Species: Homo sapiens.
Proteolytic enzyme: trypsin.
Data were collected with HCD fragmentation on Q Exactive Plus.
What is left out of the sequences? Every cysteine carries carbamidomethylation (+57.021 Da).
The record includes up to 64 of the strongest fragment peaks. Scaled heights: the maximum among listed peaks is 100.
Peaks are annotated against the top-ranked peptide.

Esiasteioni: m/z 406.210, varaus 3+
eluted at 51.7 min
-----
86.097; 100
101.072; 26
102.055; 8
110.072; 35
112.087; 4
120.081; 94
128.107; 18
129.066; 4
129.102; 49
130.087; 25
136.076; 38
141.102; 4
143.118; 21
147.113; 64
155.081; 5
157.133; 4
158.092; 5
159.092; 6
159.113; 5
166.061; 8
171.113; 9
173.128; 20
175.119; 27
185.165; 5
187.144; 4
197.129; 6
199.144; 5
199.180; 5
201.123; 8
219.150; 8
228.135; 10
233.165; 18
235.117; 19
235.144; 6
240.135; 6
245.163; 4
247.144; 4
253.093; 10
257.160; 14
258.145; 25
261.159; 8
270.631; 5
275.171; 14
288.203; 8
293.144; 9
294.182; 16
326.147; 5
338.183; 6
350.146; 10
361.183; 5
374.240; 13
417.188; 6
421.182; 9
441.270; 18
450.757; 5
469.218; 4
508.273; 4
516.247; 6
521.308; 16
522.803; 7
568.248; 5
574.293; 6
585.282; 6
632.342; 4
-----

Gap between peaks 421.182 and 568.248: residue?
Peak-to-peak difference 147.066; matches phenylalanine (F), residue mass 147.068.

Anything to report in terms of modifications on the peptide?
Modifications to report: none.

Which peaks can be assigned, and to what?
- 147.11: y1
- 275.17: y2
- 374.24: y3
- 521.31: y4
- 261.16: y4++
- 421.18: b4
- 568.25: b5
- 129.10: y1-H2O
- 130.09: y1-NH3
- 257.16: y2-H2O
- 258.15: y2-NH3
- 632.34: y5-NH3
- 516.25: y8-NH3++
- 141.10: a2
- 350.15: PHD internal
- 101.07: immonium Q
- 110.07: immonium H
- 120.08: immonium F

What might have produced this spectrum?
APHDFQFVQK
Match confidence: almost certain

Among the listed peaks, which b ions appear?
b4 and b5.